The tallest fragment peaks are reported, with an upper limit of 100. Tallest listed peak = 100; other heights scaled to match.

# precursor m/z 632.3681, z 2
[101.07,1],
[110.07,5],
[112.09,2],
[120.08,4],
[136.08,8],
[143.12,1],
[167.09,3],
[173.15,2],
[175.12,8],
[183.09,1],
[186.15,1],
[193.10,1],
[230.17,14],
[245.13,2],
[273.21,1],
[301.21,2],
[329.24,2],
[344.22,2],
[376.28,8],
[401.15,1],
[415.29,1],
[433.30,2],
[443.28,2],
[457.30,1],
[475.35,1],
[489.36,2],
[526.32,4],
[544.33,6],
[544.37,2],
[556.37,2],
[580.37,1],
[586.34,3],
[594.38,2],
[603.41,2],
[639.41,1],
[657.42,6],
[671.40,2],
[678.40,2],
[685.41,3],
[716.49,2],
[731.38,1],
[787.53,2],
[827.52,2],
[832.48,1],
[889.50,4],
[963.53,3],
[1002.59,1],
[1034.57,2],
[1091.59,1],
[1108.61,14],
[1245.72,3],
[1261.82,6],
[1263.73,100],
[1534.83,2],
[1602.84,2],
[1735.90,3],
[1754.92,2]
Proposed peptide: (+229.16)-AGVQ(+0.98)VFGISR (fairly confident)
Monoisotopic mass: 1262.7186 Da
Precursor error: +2.4 ppm
Share of listed intensity explained: 59%
From protein: thioredoxin-dependent peroxiredoxin (H16_A2269, Q0K9F5)
Residues: 62-71
Species: Cupriavidus necator
Measured neutral mass: 1262.722 Da
Order not shown by the fragments: G2-V3
Ions assigned: y1 at 175.12; y6 at 678.40; y9 at 963.53; b1 at 301.21; b3 at 457.30; b4 at 586.34; b5 at 685.41; b6 at 832.48; b7 at 889.50; b8 at 1002.59; y2-NH3 at 245.13; a1 at 273.21; a5 at 657.42; precursor at 1263.73; imm R-NH3 at 112.09; imm F at 120.08; cleaved tag at 230.17

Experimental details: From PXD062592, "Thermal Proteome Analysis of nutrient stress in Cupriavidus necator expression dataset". Taxonomy: Cupriavidus necator H16. Recorded for this sample: strain: H16; material: cells. Proteolytic enzyme: trypsin. The spectra were recorded on Q Exactive. Fragment peaks have been charge-reduced to 1+ wherever their charge could be determined.